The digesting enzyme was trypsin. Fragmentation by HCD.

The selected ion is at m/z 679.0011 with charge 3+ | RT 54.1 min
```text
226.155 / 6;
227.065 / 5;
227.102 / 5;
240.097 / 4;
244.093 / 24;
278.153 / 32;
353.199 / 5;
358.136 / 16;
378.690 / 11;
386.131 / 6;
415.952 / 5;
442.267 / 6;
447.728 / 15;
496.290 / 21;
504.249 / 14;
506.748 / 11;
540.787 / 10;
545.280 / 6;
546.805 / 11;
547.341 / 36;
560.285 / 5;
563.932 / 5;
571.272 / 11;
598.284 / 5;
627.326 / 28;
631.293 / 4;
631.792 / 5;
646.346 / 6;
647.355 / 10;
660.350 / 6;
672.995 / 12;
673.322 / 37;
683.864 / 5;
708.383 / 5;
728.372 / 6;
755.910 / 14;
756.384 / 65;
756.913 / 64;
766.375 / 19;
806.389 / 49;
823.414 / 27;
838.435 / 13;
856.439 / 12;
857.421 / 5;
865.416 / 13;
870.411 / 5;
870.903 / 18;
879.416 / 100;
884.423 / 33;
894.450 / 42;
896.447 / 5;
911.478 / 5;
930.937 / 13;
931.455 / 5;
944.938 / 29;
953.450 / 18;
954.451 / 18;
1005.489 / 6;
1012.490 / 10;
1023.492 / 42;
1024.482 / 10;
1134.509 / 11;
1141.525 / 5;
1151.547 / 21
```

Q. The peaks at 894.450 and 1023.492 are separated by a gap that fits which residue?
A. Gap of 129.042 observed, consistent with residue mass 129.043 for glutamine (Q) with deamidation.

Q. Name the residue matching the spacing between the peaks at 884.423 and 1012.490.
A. Gap: 128.067 | Match: glutamine (Q) | Residue mass: 128.059

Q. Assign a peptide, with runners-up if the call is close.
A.
#1 RPLEMEQQQ[Deamidated]AYRPEMK	0.99

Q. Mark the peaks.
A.
y2 278.15
y4 504.25
y5 660.35
y6 823.41
y7 894.45
y7++ 447.73
y8 1023.49
y9 1151.55
b4 496.29
b5 627.33
b6++ 378.69
b7 884.42
b8 1012.49
b8++ 506.75
b9 1141.53
b9++ 571.27
b12++ 766.38
b14++ 879.42
b15++ 944.94
y6-NH3 806.39
y8-H2O 1005.49
y10-NH3++ 631.79
y15-H2O++ 930.94
b14-H2O++ 870.41
b14-NH3++ 870.90
a7 856.44
precursor-H2O+++ 673.00
precursor-NH3+++ 673.32
int(PE) 227.10

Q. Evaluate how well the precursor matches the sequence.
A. The theoretical m/z is 678.9960, which gives an error of +7.5 ppm.

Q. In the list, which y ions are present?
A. y2, y4, y5, y6, y7, y8 and y9.

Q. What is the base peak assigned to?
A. What appears at m/z 879.416 is b14++, namely the first 14 residues (RPLEMEQQQAYRPE), charge 2+.